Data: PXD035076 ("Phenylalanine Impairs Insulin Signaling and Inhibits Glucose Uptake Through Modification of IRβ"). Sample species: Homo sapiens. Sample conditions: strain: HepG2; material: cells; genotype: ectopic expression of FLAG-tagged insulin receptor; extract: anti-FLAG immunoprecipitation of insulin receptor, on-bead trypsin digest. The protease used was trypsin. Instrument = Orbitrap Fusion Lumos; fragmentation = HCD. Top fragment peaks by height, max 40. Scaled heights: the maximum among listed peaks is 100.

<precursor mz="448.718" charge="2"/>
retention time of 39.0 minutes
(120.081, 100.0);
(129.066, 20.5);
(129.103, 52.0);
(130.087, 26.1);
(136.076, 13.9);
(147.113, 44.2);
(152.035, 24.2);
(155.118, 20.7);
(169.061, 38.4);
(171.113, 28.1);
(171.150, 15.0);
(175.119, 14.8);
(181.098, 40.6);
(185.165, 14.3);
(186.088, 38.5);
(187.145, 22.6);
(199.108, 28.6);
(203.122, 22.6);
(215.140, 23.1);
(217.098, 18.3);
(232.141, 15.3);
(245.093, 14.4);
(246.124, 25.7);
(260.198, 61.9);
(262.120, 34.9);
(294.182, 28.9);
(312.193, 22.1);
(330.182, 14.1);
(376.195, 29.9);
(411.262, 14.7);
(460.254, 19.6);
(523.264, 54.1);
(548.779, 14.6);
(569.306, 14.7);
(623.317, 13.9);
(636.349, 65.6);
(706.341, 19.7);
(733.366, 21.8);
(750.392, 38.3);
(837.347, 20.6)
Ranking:
1. C[Carbamidomethyl]LYEVGR (prob. 0.90)
PTMs: carbamidomethylation on C1 | Chemical formula: C38H61N11O12S | Monoisotopic mass: 895.4222 Da | Bonds covered: 4 of 6 | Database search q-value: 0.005 | Species: Homo sapiens | Residues whose order the peaks leave open: C1-L2, E4-V5
Identified fragments: y1 at 175.12; y2 at 232.14; y4 at 460.25; y5 at 623.32; a2 at 246.12; imm. Y at 136.08
Further peaks fit a co-eluting peptide: FNLFNSR, charge 2, m/z 449.23; its peaks: b2 at 262.12; y3 at 376.20; y4 at 523.26; y5 at 636.35; y6 at 750.39